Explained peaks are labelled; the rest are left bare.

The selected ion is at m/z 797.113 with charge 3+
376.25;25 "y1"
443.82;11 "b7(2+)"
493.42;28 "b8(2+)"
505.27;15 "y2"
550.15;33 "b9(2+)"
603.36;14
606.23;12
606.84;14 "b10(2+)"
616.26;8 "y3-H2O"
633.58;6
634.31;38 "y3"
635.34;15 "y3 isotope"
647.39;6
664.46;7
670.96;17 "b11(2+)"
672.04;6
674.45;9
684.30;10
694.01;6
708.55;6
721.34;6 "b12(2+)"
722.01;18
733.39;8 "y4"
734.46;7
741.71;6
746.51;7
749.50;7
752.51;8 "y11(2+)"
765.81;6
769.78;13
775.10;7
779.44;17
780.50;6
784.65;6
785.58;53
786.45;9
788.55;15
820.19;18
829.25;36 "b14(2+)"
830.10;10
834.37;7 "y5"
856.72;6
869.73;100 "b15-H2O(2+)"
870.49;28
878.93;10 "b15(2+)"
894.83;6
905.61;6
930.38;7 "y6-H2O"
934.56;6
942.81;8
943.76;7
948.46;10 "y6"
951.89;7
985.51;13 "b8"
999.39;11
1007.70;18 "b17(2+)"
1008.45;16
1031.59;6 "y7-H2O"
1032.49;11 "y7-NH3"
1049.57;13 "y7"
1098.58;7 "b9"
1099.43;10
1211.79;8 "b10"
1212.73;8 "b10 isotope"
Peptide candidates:
* (tmt)-AATVENAVLLETNTVEEK(tmt) (99%)
Mods: a TMT 6/10/11-plex tag on the N-terminus and a TMT 6/10/11-plex tag on K18 | Chemical formula: C98[13C]8H179N23[15N]2O36 | Monoisotopic mass: 2388.3154 Da | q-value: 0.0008 | Protein match: Telomere-associated protein RIF1 (RIF1, Q5UIP0) | Position in protein: 1359-1376 | Species: Homo sapiens | Measured neutral mass: 2388.317 Da | Residues the ladder does not order: A1-A7

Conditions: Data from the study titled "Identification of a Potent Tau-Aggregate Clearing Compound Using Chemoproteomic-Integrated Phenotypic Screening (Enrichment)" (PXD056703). Species of origin: Homo sapiens. Sample details: strain: SH-SY5Y; material: cell lysate; extract: streptavidin enrichment of probe-labelled proteins. Digested with trypsin. Instrument and fragmentation method: Orbitrap Fusion Lumos, CID. Fragment tolerance: 0.5 m/z.